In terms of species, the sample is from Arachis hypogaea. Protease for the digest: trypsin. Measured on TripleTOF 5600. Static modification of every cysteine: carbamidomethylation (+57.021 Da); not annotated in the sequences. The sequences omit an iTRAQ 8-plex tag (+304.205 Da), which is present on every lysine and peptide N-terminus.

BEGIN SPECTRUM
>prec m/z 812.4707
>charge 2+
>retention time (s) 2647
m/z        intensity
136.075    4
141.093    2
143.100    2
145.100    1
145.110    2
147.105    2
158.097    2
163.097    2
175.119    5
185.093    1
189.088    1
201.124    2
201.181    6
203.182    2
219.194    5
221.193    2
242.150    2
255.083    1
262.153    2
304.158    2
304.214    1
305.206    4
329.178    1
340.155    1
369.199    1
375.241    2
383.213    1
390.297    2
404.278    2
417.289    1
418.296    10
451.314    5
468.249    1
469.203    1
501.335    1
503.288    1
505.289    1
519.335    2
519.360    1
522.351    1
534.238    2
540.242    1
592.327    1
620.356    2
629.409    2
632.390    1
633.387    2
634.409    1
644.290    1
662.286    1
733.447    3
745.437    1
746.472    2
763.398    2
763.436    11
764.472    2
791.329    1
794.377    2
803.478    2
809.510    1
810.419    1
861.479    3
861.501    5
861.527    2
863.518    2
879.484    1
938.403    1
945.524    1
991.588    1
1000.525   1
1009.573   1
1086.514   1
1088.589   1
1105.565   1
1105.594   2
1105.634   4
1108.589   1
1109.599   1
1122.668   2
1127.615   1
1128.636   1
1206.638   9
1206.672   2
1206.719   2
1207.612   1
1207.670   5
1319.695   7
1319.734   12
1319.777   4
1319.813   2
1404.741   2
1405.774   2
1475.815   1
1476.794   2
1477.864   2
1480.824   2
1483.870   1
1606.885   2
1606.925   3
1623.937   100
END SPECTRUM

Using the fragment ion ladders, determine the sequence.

The precursor at m/z 812.4707 with charge 2+ has a neutral mass of 1622.927 Da.

From the C-terminus, the y series, with water plus one proton (19.018) as its origin:
y1 175.119: +156.101 = R
y2 262.153: +87.034 = S
y3 375.241: +113.088 = L/I
y4 503.288: +128.047 = Q
y6 763.436: +260.148 = maybe F + L/I; order not shown
y(n) 1105.594: +342.158 = a stretch that the mass alone does not identify
y(n) 1206.638: +101.044 = T
From the final y ion to the whole peptide (MH+): 417.30 = L/I with the terminal +304.21

b series | from N-terminus | start H+ (1.007):
b1 418.296: +417.289 = L/I with the terminal +304.21
b2 519.335: +101.039 = T
b3 633.387: +114.052 = N
b4 746.472: +113.085 = L/I
b5 861.501: +115.029 = tentatively D

What the steps support is LTNL(115.029 Da)(260.148 Da)QLSR; they leave the rest open. Each L may be isoleucine.

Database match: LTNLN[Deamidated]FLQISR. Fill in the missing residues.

- N[Deamidated]: calculated 115.027, observed 115.029
- FL: calculated 260.152, observed 260.148
The whole peptide comes to 1622.930 Da, against 1622.927 measured.

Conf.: 0.99
Matched peaks:
y1: 175.119
y2: 262.153
y3: 375.241
a1: 390.297
b1: 418.296
b2-H2O: 501.335
y4: 503.288
b2: 519.335
b3: 633.387
y6-H2O: 745.437
b4: 746.472
y6: 763.436
precursor-H2O++: 803.478
b5: 861.501
y9-NH3: 1088.589
y9: 1105.594
y10: 1206.638
precursor: 1623.937